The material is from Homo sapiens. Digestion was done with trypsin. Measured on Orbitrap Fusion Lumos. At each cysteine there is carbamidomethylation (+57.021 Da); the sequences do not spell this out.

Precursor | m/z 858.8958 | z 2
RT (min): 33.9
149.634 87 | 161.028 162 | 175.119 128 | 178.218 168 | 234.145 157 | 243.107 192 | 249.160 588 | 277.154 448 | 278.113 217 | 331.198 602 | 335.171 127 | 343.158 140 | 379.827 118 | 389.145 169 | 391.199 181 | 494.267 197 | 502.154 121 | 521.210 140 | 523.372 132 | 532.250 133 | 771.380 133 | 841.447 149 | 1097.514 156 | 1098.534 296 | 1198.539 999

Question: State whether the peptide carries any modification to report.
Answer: No, there is none to report.

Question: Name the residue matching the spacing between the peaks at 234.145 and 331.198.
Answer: The residue matching the gap of 97.053 is proline (P), residue mass 97.053.

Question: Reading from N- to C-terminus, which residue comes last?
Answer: Lysine, written K.

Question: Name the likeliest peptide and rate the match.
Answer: IYNQPSENYNYPSK
Est. probability: 99%
Also possible: nothing close

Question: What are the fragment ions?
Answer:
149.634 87 n/a | 161.028 162 n/a | 175.119 128 n/a | 178.218 168 n/a | 234.145 157 y2 | 243.107 192 int NQ | 249.160 588 a2 | 277.154 448 b2 | 278.113 217 int YN | 331.198 602 y3 | 335.171 127 n/a | 343.158 140 n/a | 379.827 118 n/a | 389.145 169 n/a | 391.199 181 b3 | 494.267 197 y4 | 502.154 121 n/a | 521.210 140 n/a | 523.372 132 n/a | 532.250 133 n/a | 771.380 133 n/a | 841.447 149 n/a | 1097.514 156 n/a | 1098.534 296 n/a | 1198.539 999 y10

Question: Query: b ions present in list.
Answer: b2 and b3.

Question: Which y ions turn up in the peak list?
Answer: y2, y3, y4 and y10.